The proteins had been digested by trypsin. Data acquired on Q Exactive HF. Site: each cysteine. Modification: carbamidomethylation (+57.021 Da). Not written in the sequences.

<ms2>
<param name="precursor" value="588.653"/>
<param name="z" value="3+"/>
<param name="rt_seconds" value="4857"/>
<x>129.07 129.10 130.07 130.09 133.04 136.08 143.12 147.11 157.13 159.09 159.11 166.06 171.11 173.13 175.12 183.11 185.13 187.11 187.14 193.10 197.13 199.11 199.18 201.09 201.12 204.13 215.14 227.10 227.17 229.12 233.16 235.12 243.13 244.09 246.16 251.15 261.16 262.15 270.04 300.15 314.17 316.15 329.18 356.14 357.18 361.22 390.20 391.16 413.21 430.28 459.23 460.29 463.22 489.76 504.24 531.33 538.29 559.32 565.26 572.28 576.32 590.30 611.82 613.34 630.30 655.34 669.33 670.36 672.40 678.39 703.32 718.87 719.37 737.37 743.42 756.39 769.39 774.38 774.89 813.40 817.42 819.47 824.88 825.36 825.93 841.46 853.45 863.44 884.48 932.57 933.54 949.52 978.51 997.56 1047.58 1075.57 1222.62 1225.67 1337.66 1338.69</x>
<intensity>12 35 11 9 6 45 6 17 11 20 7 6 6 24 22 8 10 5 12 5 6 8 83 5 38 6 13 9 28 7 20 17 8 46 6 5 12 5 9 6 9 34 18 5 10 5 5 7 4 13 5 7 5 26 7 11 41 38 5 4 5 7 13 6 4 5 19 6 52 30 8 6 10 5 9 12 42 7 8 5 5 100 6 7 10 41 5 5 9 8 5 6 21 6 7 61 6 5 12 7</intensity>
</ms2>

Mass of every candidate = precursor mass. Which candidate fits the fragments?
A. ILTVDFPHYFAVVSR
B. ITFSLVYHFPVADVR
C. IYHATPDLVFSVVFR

The answer is A.

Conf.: 0.99
Fragment ions:
175.12,y1
262.15,y2
361.22,y3
460.29,y4
531.33,y5
678.39,y6
841.46,y7
978.51,y8
489.76,y8^2+
1075.57,y9
538.29,y9^2+
611.82,y10^2+
1337.66,y11
669.33,y11^2+
718.87,y12^2+
769.39,y13^2+
825.93,y14^2+
227.17,b2
817.42,y14-NH3^2+
199.18,a2
316.15,int(TVD)
459.23,int(VDFP)
463.22,int(TVDF)
136.08,Imm-Y